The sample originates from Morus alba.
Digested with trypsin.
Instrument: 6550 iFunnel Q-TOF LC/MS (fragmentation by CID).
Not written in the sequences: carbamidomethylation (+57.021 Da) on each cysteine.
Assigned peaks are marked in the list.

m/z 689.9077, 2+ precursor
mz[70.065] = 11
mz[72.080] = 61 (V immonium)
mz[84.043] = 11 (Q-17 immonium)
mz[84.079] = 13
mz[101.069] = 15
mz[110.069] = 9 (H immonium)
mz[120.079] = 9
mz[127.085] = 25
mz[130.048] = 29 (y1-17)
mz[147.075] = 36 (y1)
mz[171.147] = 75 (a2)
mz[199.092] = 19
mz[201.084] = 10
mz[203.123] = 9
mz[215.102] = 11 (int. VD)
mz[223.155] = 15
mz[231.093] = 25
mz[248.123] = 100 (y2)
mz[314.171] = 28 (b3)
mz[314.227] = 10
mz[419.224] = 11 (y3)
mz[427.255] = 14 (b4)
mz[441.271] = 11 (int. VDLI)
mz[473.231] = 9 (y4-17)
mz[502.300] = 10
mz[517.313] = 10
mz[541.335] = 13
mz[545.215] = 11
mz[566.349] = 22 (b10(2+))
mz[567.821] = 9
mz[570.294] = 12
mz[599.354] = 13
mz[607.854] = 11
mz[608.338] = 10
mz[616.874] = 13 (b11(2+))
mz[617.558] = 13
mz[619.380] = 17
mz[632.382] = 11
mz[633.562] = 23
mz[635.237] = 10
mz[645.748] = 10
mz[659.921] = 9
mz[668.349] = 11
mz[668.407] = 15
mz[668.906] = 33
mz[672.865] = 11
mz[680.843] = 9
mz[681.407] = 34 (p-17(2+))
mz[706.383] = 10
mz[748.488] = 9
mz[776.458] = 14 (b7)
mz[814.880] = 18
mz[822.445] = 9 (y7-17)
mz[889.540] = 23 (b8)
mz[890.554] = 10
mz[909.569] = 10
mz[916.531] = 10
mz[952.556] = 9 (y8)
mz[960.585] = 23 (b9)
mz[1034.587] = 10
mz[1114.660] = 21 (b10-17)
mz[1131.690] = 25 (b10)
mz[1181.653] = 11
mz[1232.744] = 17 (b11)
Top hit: VVDLIVHIAK[Carbamyl]TQ (90%)
Modified residues: carbamylation on K10 | Calculated mass: 1377.7980 Da | Mass error: +2.1 ppm | Share of listed intensity explained: 54% | Bonds covered: 7 of 11 | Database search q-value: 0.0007